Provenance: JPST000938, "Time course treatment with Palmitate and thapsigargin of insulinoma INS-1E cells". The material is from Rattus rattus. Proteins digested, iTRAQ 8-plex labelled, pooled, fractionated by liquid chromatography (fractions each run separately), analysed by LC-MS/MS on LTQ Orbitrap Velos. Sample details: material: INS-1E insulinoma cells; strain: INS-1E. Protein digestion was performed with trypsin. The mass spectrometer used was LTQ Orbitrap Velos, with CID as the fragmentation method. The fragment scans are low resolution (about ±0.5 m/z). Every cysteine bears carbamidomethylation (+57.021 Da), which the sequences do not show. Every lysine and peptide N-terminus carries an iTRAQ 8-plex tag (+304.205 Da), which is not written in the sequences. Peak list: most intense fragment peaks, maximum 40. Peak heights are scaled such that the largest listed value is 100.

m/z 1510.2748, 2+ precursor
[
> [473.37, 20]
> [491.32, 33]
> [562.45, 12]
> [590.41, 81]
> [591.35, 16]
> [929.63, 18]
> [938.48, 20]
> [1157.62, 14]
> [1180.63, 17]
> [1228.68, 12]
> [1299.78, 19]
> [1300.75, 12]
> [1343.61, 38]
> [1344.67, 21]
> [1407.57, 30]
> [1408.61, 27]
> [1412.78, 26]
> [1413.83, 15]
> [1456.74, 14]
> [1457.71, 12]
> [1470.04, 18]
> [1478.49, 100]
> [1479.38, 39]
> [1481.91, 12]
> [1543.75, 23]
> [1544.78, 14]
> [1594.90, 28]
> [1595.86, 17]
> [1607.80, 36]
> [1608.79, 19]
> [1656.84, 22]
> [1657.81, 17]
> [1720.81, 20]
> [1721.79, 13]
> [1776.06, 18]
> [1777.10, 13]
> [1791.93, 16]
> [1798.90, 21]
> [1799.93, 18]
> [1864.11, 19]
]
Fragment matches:
| m/z | ion |
|---|---|
| 1407.57 | y12 |
| 1607.80 | y14 +SI |
| 1720.81 | y15 +L |
| 1791.93 | y16 +A |
| 491.32 | b2 +SV |
| 590.41 | b3 +V |
| 929.63 | b8 |
| 1157.62 | b10 +VE |
| 1228.68 | b11 +A |
| 1299.78 | b12 +A |
| 1412.78 | b13 +L |
| 1776.06 | b16 +SIY |
| 473.37 | b2-H2O |
| 1481.91 | b14-H2O |
| 1594.90 | b15-H2O |
| 562.45 | a3 |
| 591.35 | b3 isotope |
| 1300.75 | b12 isotope |
| 1408.61 | y12 isotope |
| 1413.83 | b13 isotope |
| 1595.86 | b15-H2O isotope |
| 1608.79 | y14 isotope |
| 1721.79 | y15 isotope |
| 1777.10 | b16 isotope |
Best match: SVVPGGGAVEAALSIYLENYATSM[Oxidation]GSR
Certainty: probable, 90%
Modifications: oxidation on M24
Chemical formula: C124[13C]7H211N34[15N]O44S
Mass error: +2.5 ppm
Intensity explained: 56%
Backbone bonds with an ion: 9 of 26
Residues whose order the peaks leave open: S1-V2, P4-A8, V9-E10, S14-I15, L17-R27